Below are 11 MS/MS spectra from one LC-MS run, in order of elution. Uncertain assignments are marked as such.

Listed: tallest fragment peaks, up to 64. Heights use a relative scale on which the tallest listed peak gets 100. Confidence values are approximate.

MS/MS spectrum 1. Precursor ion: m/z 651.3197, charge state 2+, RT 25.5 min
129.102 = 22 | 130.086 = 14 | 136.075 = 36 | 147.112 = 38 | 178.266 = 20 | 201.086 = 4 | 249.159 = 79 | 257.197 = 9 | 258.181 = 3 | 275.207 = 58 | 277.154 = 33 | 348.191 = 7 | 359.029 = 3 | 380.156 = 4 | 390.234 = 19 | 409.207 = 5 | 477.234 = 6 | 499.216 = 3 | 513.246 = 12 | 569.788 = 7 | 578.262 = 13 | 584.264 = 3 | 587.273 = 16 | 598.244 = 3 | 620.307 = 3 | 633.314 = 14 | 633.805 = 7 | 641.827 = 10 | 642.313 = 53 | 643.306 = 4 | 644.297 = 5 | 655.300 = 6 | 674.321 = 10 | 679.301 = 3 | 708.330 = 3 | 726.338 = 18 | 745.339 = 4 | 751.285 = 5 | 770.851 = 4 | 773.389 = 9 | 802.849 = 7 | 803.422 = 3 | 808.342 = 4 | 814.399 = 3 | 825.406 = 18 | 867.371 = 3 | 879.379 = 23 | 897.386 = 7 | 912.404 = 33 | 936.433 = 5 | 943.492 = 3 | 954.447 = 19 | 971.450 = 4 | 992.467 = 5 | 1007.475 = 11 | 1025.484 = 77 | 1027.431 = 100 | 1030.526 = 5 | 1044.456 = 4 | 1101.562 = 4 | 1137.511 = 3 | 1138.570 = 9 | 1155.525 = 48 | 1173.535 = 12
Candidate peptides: unidentified

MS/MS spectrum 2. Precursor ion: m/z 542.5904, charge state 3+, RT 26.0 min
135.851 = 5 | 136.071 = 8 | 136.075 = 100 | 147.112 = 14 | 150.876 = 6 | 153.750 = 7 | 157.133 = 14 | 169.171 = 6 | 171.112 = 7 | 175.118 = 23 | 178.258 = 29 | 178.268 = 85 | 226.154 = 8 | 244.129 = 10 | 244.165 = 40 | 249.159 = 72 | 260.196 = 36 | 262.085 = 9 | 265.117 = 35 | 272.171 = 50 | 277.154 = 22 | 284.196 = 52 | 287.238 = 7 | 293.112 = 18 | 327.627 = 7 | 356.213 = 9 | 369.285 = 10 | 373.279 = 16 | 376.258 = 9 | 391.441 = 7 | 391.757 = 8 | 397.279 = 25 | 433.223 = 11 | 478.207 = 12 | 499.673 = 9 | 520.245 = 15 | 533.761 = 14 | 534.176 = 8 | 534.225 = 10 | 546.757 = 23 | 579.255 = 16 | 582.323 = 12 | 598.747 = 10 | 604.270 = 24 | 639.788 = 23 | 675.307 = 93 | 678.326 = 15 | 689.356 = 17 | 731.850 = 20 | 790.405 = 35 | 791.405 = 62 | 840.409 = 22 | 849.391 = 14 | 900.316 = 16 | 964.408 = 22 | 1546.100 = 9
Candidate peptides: {"YLAADKDGNVTC(+57.02)E(+14.02)R": "90%"}
PTMs: carbamidomethylation on C12 and methylation on E13
Assignments: {"immonium Y": 136.075, "y(1)": 175.118, "a(2)": 249.159, "b(2)": 277.154, "y(3)": 478.207, "y(9)++": 546.757, "y(4)": 579.255, "y(10)++": 604.270, "y(11)++": 639.788, "y(12)++": 675.307, "y(5)": 678.326, "y(13)++": 731.850, "y(7)": 849.391, "y(8)": 964.408}

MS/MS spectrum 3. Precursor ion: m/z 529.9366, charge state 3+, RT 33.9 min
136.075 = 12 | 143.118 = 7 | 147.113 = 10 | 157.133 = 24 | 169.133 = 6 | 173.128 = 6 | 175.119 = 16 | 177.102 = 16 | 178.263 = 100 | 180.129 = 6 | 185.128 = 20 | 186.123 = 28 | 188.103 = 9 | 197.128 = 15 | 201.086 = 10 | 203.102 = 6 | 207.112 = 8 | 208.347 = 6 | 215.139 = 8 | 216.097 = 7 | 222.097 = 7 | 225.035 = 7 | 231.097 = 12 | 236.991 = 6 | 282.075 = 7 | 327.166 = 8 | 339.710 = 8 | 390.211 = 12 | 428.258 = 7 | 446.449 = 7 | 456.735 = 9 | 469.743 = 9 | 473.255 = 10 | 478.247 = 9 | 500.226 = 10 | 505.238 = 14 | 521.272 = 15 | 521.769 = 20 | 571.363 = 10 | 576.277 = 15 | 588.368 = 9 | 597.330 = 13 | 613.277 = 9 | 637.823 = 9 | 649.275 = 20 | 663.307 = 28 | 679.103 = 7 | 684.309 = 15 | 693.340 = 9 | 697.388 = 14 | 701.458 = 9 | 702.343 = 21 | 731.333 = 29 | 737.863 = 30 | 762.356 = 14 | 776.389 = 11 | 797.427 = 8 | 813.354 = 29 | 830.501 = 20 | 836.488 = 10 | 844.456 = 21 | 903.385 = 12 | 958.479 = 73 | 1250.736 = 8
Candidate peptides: {"IAEMGKPVLGE(+14.02)NC(+57.02)R": "85%"}
PTMs: methylation on E11 and carbamidomethylation on C13
Assignments: {"a(2)": 157.133, "y(1)": 175.119, "b(2)": 185.128, "y(11)++": 637.823, "y(5)": 649.275, "y(12)-H2O++": 693.340, "y(12)++": 702.343, "y(13)++": 737.863, "y(6)": 762.356, "y(8)": 958.479}

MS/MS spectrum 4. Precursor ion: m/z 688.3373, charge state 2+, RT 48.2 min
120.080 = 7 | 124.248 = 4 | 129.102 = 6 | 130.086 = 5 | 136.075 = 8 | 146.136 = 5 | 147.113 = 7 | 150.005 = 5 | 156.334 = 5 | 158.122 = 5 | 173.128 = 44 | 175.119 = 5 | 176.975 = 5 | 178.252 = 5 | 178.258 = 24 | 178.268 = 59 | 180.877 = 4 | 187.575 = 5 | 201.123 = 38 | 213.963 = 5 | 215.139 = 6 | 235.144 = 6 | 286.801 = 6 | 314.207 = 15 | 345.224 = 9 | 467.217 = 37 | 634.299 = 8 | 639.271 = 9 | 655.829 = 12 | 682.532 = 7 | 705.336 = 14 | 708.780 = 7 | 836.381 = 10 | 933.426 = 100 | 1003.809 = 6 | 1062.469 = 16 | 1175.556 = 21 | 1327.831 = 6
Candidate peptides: no reliable match

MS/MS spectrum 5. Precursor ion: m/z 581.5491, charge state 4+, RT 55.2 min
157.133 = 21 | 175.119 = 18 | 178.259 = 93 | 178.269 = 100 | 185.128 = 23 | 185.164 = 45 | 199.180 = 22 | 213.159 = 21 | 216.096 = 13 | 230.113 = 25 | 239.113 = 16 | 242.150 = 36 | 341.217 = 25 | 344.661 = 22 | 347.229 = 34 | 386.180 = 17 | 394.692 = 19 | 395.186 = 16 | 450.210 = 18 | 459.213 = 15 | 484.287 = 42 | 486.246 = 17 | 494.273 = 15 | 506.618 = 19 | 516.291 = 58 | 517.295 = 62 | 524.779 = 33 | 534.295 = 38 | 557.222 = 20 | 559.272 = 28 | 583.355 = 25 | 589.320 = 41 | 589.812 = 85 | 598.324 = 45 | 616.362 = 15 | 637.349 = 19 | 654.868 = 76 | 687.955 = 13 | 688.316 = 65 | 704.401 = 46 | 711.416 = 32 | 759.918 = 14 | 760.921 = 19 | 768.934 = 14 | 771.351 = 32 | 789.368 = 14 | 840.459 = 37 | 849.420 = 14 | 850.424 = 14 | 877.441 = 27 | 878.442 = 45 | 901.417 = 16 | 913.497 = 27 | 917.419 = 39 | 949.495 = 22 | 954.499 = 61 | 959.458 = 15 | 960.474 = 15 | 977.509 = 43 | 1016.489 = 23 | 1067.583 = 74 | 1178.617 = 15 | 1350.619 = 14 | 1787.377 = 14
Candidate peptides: unknown

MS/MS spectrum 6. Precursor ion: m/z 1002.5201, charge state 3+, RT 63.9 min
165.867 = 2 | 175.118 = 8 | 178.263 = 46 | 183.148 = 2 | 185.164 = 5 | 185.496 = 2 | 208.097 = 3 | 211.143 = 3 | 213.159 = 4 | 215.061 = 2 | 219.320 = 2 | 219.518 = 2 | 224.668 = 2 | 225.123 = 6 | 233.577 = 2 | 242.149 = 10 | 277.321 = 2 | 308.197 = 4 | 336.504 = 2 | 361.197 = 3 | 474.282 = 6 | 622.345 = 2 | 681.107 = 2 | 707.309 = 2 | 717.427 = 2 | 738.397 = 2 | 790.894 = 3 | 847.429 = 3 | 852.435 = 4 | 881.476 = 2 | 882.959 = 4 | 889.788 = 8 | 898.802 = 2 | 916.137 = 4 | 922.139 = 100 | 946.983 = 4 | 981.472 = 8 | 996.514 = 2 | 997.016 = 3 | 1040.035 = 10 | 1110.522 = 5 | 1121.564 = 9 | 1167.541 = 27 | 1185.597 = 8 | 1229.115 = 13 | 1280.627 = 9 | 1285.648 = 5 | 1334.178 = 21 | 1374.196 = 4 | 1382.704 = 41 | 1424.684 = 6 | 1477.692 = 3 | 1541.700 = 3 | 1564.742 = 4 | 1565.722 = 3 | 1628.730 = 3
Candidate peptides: {"LQPPLSQYSVQALRPGSC(+57.02)YE(+14.02)VSVSAVR": "80%"}
Assignments: {"y(1)": 175.118, "b(2)-NH3": 225.123, "b(2)": 242.149, "internal PPL": 308.197, "y(7)": 717.427, "y(14)++": 790.894, "y(15)++": 847.429, "y(16)++": 882.959, "y(24)+++": 889.788, "y(25)+++": 922.139, "y(17)++": 946.983, "y(18)++": 996.514, "y(18)++ iso1": 997.016, "y(19)++": 1040.035, "y(20)++": 1121.564, "y(21)++": 1185.597, "y(22)++": 1229.115, "y(23)++": 1285.648, "y(24)++": 1334.178, "y(25)-NH3++": 1374.196, "y(25)++": 1382.704, "y(13)": 1424.684}

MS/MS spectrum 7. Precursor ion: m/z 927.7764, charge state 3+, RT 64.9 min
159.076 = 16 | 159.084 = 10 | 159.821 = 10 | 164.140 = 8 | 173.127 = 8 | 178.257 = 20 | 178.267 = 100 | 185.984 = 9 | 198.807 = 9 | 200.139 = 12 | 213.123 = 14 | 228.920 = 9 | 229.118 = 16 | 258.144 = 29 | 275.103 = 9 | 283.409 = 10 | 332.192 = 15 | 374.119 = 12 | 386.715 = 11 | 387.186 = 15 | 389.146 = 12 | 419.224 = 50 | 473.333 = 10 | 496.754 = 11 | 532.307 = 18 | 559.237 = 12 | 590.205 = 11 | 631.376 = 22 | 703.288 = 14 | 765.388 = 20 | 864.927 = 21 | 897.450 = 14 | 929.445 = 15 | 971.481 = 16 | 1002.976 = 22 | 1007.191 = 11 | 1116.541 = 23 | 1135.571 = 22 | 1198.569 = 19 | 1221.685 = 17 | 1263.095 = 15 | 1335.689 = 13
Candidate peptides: {"SAVEYNIFEGM(+15.99)E(+14.02)C(+57.02)HGSPLVVISQGK": "80%", "SAVEYNIFE(+14.02)GM(+15.99)EC(+57.02)HGSPLVVISQGK": "10%"}
The fragments leave the site open.
Assignments (best match): {"b(2)": 159.076, "b(3)": 258.144, "y(3)": 332.192, "b(4)": 387.186, "y(4)": 419.224, "y(5)": 532.307, "y(6)": 631.376, "y(16)++": 864.927, "y(17)++": 929.445, "y(18)++": 1002.976, "y(20)++": 1116.541, "y(12)": 1221.685}

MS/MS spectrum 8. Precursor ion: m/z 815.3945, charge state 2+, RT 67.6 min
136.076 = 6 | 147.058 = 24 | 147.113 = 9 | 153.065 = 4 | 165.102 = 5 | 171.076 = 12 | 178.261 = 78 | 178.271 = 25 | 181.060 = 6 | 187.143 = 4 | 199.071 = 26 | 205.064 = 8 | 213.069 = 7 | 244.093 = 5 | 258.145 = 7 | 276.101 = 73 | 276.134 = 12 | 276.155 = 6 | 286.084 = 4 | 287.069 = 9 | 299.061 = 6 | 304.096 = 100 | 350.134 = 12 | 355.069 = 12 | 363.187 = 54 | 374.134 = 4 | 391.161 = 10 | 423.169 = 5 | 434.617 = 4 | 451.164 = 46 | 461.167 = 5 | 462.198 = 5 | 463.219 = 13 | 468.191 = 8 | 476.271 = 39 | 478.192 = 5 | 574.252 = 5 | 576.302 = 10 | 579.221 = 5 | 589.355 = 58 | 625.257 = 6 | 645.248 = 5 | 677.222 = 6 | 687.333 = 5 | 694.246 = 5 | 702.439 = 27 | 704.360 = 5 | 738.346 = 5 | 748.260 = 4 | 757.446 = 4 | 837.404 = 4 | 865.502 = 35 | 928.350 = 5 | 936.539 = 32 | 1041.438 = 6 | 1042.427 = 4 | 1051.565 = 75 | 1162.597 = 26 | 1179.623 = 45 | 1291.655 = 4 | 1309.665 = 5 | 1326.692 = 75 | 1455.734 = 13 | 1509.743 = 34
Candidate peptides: {"C(+71.04)EFQDAYILLSEK": "90%"}
PTMs: propionamide on C1
Assignments: {"immonium Y": 136.076, "a(1)": 147.058, "y(1)": 147.113, "internal QD": 244.093, "y(2)-H2O": 258.145, "a(2)": 276.101, "internal FQ": 276.134, "y(2)": 276.155, "b(2)-H2O": 286.084, "b(2)": 304.096, "internal DAY": 350.134, "y(3)": 363.187, "internal FQD": 391.161, "a(3)": 423.169, "b(3)": 451.164, "internal FQDA": 462.198, "internal DAYI": 463.219, "y(4)": 476.271, "internal QDAY": 478.192, "b(4)": 579.221, "y(5)": 589.355, "b(5)-NH3": 677.222, "b(5)": 694.246, "y(6)": 702.439, "b(6)-NH3": 748.260, "y(7)": 865.502, "b(7)": 928.350, "y(8)": 936.539, "b(8)": 1041.438, "y(9)": 1051.565, "y(10)-NH3": 1162.597, "y(10)": 1179.623, "y(11)-NH3": 1309.665, "y(11)": 1326.692, "y(12)": 1455.734}

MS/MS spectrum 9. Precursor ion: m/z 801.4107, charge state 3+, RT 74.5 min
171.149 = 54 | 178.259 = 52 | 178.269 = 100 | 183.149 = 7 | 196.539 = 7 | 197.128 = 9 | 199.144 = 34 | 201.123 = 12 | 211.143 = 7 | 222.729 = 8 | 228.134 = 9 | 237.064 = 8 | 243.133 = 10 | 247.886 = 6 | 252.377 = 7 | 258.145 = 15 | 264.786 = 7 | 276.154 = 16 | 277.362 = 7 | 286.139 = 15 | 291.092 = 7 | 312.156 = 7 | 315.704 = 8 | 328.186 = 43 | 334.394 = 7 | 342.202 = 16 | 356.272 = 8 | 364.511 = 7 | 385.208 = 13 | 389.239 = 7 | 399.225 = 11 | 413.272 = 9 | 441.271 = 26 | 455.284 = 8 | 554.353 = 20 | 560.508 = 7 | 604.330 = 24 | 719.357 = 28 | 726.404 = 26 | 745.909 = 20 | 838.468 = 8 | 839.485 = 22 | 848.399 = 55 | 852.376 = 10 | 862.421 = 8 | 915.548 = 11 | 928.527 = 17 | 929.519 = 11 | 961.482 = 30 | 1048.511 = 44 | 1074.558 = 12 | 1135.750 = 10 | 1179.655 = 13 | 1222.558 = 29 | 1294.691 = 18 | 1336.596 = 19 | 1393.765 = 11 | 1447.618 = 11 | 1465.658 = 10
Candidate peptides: no reliable match

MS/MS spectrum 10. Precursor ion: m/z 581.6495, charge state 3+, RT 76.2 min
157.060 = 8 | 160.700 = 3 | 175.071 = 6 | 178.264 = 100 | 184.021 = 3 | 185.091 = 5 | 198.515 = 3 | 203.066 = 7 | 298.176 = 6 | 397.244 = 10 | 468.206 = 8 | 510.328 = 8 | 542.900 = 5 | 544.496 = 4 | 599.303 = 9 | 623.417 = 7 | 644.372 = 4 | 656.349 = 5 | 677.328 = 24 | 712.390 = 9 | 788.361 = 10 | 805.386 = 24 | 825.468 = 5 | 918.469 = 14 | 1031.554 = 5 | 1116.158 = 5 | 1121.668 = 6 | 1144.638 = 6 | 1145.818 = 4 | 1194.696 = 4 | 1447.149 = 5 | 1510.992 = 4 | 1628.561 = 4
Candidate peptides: none found

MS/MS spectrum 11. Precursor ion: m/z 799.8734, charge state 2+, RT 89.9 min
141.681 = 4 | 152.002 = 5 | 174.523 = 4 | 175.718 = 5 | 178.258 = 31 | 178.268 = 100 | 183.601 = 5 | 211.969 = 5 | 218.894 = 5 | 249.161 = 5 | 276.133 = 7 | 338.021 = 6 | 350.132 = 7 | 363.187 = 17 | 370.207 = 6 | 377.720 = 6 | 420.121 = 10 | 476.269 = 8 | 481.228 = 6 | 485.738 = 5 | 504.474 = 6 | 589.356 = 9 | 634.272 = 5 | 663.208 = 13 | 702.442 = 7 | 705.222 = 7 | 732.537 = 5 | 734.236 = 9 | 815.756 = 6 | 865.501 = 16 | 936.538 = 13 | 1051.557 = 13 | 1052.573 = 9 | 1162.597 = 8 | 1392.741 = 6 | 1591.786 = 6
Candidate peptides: {"C(+57.02)EFQ(-17.03)DAYILLSEK": "60%"}
Assignments: {"internal DAY": 350.132, "y(3)": 363.187, "y(4)": 476.269, "y(5)": 589.356, "b(5)": 663.208, "y(6)": 702.442, "b(6)": 734.236, "y(7)": 865.501, "y(8)": 936.538, "y(9)": 1051.557, "y(10)": 1162.597}

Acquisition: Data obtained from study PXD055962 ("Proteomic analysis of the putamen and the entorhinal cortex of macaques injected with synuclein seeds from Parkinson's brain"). Conditions of this sample: organism: Papio (baboon). The proteins had been digested by trypsin. The fragmentation method was HCD, and the measurements were made on Orbitrap Fusion Lumos.